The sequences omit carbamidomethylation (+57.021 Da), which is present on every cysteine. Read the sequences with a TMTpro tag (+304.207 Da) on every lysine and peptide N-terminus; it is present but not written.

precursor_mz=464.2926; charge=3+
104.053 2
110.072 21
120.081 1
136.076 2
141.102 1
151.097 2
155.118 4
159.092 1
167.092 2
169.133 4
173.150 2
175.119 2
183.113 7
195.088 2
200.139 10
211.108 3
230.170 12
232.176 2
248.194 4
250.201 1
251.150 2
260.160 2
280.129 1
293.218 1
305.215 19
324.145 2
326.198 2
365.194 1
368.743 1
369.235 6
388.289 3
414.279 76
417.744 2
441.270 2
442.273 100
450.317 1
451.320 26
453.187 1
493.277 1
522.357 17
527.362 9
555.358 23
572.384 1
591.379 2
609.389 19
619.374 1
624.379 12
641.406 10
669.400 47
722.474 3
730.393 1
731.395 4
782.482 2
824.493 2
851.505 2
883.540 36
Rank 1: HLNLSAK
Estimated confidence: firm, 99%
Modifications: only the fixed ones | Molecular formula: C50[13C]14H109N13[15N]4O16 | Precursor mass error: -2.1 ppm | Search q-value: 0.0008
Annotated peaks:
y1 451.320
y2 522.357
y3 609.389
y4 722.474
b1 442.273
b2 555.358
b3 669.400
b4 782.482
y3-H2O 591.379
b3-H2O^2+ 326.198
b5-H2O 851.505
a1 414.279
a2 527.362
a3 641.406
Imm-H 110.072
intact tag 305.215

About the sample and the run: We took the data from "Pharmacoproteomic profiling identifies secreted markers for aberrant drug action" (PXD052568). Species of origin: Homo sapiens. Recorded for this sample: strain: HepaRG. Proteins were proteolysed with trypsin.